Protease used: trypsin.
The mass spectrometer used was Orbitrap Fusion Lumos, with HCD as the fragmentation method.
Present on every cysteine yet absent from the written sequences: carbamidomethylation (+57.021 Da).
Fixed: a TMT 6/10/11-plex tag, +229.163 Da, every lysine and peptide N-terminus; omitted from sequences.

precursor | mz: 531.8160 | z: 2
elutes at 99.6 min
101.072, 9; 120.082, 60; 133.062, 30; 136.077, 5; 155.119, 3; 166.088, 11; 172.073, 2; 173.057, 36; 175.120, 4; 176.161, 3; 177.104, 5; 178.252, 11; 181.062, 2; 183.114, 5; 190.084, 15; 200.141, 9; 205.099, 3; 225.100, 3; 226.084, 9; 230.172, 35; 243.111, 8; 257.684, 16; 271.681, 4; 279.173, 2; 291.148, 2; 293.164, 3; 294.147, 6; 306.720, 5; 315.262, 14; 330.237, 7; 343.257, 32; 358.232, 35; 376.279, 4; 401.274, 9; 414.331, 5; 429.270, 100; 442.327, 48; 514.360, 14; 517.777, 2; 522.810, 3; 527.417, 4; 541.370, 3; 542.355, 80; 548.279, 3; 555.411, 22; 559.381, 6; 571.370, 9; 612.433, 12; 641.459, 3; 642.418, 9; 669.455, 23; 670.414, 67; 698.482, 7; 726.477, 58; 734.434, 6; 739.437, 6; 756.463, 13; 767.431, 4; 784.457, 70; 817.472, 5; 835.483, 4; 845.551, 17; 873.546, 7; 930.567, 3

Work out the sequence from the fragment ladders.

For the precursor at m/z 531.8160 in charge state 2+, the neutral mass is 1061.617 Da.

b ions read from the N-terminal end; the starting point is a proton (1.007):
b1 343.257: +342.250 = L/I with the terminal +229.16
b2 442.327: +99.070 = V
b3 555.411: +113.084 = L/I
b4 612.433: +57.022 = G
b5 669.455: +57.022 = G
b6 726.477: +57.022 = G
b7 873.546: +147.069 = F
b8 930.567: +57.021 = G
Remainder from the last b ion to MH+ minus water: 114.05 = N

With a calculated mass of 1061.607 Da, IVIGGGFGN is the matched peptide. Caveat: nothing in these steps tells L from I.

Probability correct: 99%
Labelled peaks: y1 133.062; y2 190.084; b1 343.257; b2 442.327; b3 555.411; b4 612.433; b5 669.455; b6 726.477; b7 873.546; b8 930.567; y2-H2O 172.073; y2-NH3 173.057; a1 315.262; a2 414.331; a3 527.417; a5 641.459; a6 698.482; a7 845.551; p-H2O^2 522.810; immonium F 120.082; intact tag 230.172